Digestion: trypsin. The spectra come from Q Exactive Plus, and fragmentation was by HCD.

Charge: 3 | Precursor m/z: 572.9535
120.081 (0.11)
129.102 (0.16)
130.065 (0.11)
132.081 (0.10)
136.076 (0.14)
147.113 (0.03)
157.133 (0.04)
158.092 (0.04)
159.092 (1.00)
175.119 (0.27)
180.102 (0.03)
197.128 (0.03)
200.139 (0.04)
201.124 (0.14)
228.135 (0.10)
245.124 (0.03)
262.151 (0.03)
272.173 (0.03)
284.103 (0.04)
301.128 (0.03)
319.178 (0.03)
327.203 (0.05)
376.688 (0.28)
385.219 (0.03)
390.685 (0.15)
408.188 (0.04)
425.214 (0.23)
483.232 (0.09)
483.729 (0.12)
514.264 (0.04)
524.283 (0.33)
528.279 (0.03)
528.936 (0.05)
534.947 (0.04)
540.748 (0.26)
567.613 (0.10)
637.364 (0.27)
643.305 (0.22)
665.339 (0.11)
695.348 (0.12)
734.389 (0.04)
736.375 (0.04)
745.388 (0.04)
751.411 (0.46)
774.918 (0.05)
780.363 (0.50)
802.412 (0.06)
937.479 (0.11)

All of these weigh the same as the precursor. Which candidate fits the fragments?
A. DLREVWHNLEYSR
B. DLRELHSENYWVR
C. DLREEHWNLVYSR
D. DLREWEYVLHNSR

The answer is C. The counts of b and y ions that match are 5 for A, 3 for B, 13 for C and 4 for D.

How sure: very strong
Annotated peaks:
| m/z | ion |
|---|---|
| 136.076 | Y immonium |
| 158.092 | y1-NH3 |
| 159.092 | W immonium |
| 175.119 | y1 |
| 200.139 | internal NL-CO |
| 201.124 | a2 |
| 228.135 | internal NL |
| 245.124 | y2-NH3 |
| 262.151 | y2 |
| 301.128 | internal WN |
| 327.203 | internal NLV |
| 385.219 | b3 |
| 390.685 | b6++ |
| 408.188 | y3-NH3 |
| 425.214 | y3 |
| 483.729 | b7++ |
| 514.264 | b4 |
| 524.283 | y4 |
| 528.279 | internal LREE |
| 540.748 | b8++ |
| 637.364 | y5 |
| 643.305 | b5 |
| 734.389 | y6-NH3 |
| 751.411 | y6 |
| 780.363 | b6 |